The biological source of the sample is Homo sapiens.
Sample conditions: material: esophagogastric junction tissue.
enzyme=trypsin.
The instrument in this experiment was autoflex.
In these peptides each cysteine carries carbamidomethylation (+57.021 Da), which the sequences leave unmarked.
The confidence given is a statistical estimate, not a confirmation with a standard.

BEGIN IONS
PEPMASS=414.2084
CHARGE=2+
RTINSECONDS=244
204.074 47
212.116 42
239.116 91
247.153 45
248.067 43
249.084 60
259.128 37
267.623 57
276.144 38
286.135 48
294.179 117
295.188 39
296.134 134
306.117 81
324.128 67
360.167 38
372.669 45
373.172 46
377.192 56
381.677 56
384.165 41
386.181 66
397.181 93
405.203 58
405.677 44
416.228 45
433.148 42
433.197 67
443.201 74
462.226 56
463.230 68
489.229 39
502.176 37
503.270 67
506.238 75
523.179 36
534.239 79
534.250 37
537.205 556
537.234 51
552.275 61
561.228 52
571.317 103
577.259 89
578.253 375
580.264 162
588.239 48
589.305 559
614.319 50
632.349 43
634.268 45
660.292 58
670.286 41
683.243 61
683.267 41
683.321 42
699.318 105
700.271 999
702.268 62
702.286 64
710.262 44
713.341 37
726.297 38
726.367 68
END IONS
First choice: THSAHFK, moderate, 80%
Precursor neutral mass: 826.402 Da
Peak annotations: 294.18 [y2], 589.31 [y5], 726.37 [y6], 239.12 [b2], 397.18 [b4], 534.24 [b5], 267.62 [b5 2+], 405.20 [parent-H2O 2+]